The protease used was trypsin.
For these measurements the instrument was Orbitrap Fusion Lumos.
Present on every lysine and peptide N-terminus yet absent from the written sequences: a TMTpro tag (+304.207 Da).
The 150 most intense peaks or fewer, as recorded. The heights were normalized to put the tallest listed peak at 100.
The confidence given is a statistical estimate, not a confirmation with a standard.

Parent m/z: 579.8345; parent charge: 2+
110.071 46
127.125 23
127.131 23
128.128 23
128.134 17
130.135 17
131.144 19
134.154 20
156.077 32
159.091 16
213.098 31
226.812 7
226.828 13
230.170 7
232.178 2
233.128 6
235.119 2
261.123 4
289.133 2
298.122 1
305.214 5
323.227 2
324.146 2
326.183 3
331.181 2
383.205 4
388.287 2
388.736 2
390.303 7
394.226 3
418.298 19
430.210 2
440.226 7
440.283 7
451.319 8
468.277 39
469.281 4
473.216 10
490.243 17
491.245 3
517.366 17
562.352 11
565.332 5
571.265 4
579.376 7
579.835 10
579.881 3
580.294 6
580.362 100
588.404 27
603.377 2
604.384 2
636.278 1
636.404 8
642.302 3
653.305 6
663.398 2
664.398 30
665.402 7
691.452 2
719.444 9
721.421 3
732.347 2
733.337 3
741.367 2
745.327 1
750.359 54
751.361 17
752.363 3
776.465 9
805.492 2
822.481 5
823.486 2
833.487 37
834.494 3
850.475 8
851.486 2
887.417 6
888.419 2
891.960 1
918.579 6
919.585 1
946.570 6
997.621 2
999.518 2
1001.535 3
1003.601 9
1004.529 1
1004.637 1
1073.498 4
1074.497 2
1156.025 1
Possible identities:
- LVAMGGIGH (prob. 99%)
Modifications: only the fixed ones; Chemical formula: C45[13C]7H88N12[15N]2O13S; Calculated mass: 1157.6552 Da; Precursor error: -0.6 ppm; Peptide ends: one end was not made by the enzyme
Interpreted peaks: 156.08 y(1); 213.10 y(2); 326.18 y(3); 383.21 y(4); 440.23 y(5); 571.27 y(6); 642.30 y(7); 741.37 y(8); 418.30 b(1); 517.37 b(2); 588.40 b(3); 719.44 b(4); 776.47 b(5); 833.49 b(6); 946.57 b(7); 1003.60 b(8); 390.30 a(1); 691.45 a(4); 805.49 a(6); 918.58 a(7); 579.84 p^2; 110.07 H immonium; 305.21 tag ion; 127.13 reporter ion; 127.13 reporter ion; 128.13 reporter ion; 128.13 reporter ion; 130.14 reporter ion; 131.14 reporter ion; 134.15 reporter ion; 834.49 b(6) 13C; 919.59 a(7) 13C